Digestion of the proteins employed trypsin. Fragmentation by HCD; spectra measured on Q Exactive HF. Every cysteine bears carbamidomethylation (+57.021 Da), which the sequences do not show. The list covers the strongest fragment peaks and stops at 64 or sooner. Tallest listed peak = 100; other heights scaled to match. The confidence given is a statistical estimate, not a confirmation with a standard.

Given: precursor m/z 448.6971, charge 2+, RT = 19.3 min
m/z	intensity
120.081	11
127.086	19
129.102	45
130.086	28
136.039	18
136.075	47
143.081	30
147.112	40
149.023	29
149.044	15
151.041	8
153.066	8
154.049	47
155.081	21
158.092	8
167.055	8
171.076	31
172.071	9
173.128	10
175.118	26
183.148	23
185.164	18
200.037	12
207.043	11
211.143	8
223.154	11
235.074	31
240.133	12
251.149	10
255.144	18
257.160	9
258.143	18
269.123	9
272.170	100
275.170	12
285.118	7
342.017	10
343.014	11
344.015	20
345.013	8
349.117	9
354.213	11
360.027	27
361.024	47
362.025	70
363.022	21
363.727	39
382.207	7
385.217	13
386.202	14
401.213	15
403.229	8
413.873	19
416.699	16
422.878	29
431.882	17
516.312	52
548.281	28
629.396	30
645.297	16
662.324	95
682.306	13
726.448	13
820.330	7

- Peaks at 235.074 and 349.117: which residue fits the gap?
  The separation is 114.043, consistent with asparagine (N) at residue mass 114.043.

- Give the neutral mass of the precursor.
  Neutral mass = 2 × (m/z − 1.00728) = 895.380 Da.

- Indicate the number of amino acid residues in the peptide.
  A total of 7 residues.

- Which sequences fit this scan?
  * SM[+15.9949]NFEPR 99%

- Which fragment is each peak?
  120.081	F immonium
158.092	y(1)-NH3
171.076	b(2)-CH4SO
175.118	y(1)
235.074	b(2)
255.144	y(2)-NH3
272.170	y(2)
285.118	b(3)-CH4SO
349.117	b(3)
401.213	y(3)
416.699	precursor-CH4SO(2+)
548.281	y(4)
645.297	y(5)-NH3
662.324	y(5)

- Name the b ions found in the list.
  b2 and b3.

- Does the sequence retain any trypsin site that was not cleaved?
  No missed cleavages.